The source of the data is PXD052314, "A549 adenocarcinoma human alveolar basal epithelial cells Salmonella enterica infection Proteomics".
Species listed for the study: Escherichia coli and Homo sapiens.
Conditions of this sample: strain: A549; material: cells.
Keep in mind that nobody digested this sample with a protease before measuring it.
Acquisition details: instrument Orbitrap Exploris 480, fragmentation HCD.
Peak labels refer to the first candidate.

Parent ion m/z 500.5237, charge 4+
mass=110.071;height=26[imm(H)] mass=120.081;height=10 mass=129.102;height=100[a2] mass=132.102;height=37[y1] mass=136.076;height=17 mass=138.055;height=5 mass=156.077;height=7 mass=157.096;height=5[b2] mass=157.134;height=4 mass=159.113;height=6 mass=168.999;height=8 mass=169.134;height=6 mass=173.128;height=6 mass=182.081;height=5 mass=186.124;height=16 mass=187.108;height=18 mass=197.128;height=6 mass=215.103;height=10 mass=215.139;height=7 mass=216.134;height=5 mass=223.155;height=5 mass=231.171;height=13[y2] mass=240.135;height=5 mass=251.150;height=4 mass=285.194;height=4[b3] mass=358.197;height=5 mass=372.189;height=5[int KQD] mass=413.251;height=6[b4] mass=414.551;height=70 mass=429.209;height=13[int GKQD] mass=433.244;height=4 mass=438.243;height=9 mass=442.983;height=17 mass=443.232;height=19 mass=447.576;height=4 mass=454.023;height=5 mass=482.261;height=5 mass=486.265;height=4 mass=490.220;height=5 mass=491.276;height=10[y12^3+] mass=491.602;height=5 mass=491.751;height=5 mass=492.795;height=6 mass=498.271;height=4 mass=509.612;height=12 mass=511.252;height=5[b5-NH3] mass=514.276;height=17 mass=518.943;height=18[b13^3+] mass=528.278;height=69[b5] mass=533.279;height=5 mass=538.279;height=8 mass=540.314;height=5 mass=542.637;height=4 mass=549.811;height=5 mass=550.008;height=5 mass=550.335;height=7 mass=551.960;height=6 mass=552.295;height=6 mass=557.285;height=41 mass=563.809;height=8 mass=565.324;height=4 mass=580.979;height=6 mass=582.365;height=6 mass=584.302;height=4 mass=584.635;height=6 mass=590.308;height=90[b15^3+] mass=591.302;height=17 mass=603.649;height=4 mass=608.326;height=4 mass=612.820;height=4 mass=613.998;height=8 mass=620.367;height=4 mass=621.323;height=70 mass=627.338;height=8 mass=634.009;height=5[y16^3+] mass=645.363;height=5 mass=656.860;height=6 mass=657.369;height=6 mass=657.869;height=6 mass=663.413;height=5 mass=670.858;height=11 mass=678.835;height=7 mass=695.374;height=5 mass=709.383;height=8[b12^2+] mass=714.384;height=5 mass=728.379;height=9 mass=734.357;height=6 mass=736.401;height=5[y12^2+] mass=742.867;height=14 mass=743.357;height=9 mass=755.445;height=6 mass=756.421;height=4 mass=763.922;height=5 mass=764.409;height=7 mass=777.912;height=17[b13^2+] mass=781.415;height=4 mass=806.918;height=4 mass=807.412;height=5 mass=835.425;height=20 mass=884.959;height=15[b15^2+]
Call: VGKQDPKRHLEEHVDVL
Probability correct: 0.99
Mods: none | Monoisotopic mass: 1998.0647 Da | Mass error: +0.5 ppm | Matched intensity: 38% | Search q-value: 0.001 | Species: Homo sapiens